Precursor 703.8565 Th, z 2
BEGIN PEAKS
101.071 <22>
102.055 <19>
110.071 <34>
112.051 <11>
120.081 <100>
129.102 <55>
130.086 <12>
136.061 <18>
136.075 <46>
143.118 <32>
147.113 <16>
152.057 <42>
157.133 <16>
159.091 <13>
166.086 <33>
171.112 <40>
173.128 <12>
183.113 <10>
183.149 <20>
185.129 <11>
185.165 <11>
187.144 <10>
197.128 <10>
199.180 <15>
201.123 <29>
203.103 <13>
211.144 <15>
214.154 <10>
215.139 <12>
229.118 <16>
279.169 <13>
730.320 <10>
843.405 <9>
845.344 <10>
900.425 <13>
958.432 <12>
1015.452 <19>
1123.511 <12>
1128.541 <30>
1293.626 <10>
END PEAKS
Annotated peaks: y1 +F at 166.086, y2 +L at 279.169, y9 at 1123.511, y11 +GL at 1293.626, b2 +IG at 171.112, b8 at 900.425, b10 +LD at 1128.541, a2 at 143.118, immonium E at 102.055, immonium F at 120.081
Interpretation: IGLDDEEKLDLF
Confidence: very strong
Modifications: none
Monoisotopic mass: 1405.6977 Da
Precursor mass error: +0.5 ppm
Share of listed intensity explained: 36%
Backbone bonds with an ion: 6 of 11
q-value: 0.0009
Source protein: Unconventional myosin-VI (Myo6, Q64331)
Protein positions: 327-338
Precursor neutral mass: 1405.698 Da
Order taken from the database: D4-K8, L9-D10

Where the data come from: Species of origin: Mus musculus. Enzymatic digestion was performed using trypsin. MS used: timsTOF. Peaks come from MaxQuant's processed lists, in which most multiply charged fragments are given as 1+.